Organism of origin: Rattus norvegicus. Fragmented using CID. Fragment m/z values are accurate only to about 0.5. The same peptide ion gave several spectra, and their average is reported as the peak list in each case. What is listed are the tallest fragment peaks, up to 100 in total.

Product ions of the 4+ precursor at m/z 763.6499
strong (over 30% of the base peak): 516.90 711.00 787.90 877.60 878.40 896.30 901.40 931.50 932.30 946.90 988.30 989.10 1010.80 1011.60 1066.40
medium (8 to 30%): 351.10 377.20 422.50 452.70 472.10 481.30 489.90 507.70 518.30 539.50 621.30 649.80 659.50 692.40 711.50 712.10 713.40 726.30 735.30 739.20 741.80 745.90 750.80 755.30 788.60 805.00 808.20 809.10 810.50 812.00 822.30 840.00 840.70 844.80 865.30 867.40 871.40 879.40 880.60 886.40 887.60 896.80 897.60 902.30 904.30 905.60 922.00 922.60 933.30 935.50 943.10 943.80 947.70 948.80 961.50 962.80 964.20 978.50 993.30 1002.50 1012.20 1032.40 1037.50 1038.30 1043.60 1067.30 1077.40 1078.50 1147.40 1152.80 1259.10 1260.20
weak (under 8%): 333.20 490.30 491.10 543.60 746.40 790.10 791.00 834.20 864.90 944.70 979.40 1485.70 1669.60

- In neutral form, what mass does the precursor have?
  The expression (m/z − 1.00728) × 4 evaluates to 3050.570 Da.

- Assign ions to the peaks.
  377.20 = y3, 490.30 = y4, 1032.40 = y9, 516.90 = y9(2+), 1147.40 = y10, 787.90 = y14(2+), 844.80 = y15(2+), 931.50 = y17(2+), 988.30 = y18(2+), 1037.50 = y19(2+), 1066.40 = y20(2+), 711.00 = y20(3+), 1259.10 = y24(2+), 840.00 = y24(3+), 877.60 = y25(3+), 901.40 = y26(3+), 946.90 = y27(3+), 351.10 = b3, 808.20 = b8, 978.50 = b10, 489.90 = b10(2+), 1077.40 = b11, 539.50 = b11(2+), 896.80 = b18(2+), 1010.80 = b20(2+), 333.20 = b3-H2O, 518.30 = b5-NH3, 961.50 = b10-NH3, 979.40 = b10 isotope, 1078.50 = b11 isotope

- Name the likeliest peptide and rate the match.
  VNHALSEGLGVIACIGEKLDEREAGITEK
Confidence in the match: confident, 99%
Competing matches: none in contention